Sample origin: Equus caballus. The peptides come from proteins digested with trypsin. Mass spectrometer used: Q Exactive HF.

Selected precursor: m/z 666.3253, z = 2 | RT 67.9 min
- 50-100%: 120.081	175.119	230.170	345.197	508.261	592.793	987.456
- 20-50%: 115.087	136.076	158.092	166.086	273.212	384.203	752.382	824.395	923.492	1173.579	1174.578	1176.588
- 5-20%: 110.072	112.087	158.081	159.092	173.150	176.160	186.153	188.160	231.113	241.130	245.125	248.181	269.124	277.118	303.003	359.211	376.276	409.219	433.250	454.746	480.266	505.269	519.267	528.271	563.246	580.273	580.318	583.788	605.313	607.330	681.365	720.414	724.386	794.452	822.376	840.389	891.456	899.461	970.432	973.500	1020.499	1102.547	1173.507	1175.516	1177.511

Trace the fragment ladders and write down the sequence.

Neutral precursor mass: 1330.636 Da, from m/z 666.3253 at charge 2+.

We read the y series from the C-terminus, starting from water plus a proton (19.018):
y1 166.086: +147.068 = F
y ion 580.273: +414.187 = residues not identified by this step
y ion 824.395: +244.122 = a gap that may be F + P, or L/I + M (this step gives no order)
y ion 987.456: +163.061 = Y
MH+ minus the last y ion: 344.19 = D with the terminal +229.16

b-ion ladder, read starting at the N-terminus, from a single proton (1.007):
b1 345.197: +344.190 = D with the terminal +229.16
b2 508.261: +163.064 = Y
b3 605.313: +97.052 = P
b4 752.382: +147.069 = F

Combined: (+229.16)-DYPF(414.187 Da)F. These steps give only the mass of each gap.

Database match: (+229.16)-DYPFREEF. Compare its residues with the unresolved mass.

414.187 = REE (calculated 414.186)
Total: 1330.640 Da calculated, 1330.636 Da from the precursor.

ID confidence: very high
Peak annotations:
- 112.087: imm R-17
- 120.081: imm F
- 136.076: imm Y
- 166.086: y1
- 230.170: cleaved tag
- 277.118: y2-18
- 345.197: b1
- 454.746: b5^2+
- 480.266: a2
- 508.261: b2
- 519.267: b6^2+
- 563.246: y4-17
- 580.273: y4
- 583.788: b7^2+
- 605.313: b3
- 724.386: a4
- 752.382: b4
- 824.395: y6
- 891.456: b5-17
- 970.432: y7-17
- 987.456: y7
- 1020.499: b6-17